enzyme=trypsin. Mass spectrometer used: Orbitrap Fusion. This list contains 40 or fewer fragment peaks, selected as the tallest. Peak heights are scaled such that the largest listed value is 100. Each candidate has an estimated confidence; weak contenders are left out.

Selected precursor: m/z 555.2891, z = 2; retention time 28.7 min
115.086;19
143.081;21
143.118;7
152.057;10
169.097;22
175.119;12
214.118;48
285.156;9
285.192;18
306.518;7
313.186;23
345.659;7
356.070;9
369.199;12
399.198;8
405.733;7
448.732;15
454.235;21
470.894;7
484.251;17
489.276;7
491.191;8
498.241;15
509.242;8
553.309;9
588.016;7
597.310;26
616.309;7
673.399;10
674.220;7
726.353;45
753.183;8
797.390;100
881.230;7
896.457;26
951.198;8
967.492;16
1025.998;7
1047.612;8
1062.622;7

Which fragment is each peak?
175.119 y1 +R
369.199 y3 +GH
498.241 y4 +E
597.310 y5 +V
726.353 y6 +E
797.390 y7 +A
399.198 y7(2+)
896.457 y8 +V
448.732 y8(2+)
967.492 y9 +A
484.251 y9(2+)
143.081 b2 +AA
214.118 b3 +A
313.186 b4 +V
115.086 a2
285.192 a4

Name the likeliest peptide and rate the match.
AAAVAEVEGHR - 0.99

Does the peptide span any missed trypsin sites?
No missed sites.

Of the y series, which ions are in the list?
y1, y3, y4, y5, y6, y7, y8 and y9.

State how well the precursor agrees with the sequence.
The deviation from the calculated m/z of 555.2885 is +1.0 ppm.

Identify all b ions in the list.
b2, b3 and b4.